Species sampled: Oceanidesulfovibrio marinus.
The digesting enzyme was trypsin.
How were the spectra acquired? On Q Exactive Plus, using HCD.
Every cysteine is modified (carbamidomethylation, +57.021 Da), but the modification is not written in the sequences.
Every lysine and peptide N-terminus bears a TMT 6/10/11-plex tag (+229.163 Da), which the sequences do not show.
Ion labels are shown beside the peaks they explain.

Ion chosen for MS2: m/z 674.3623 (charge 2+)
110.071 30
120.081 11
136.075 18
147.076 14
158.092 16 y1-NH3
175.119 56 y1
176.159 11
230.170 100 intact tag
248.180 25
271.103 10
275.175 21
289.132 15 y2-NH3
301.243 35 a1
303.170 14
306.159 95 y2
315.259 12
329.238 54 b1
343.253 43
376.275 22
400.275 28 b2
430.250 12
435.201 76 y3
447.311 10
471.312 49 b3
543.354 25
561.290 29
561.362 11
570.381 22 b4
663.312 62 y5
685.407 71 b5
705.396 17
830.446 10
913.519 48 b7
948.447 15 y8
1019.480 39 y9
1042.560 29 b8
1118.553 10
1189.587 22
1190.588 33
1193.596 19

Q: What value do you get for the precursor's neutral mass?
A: Result 1346.710 Da; calc: (m/z − 1.00728) × 2.

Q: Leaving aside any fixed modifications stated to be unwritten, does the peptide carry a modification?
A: No reportable modification.

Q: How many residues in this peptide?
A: Residues: 10.

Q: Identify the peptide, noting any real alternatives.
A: VAAVDIDEMR 99%

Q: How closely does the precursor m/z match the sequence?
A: By calculation the m/z is 674.3606, which means an error of +2.5 ppm.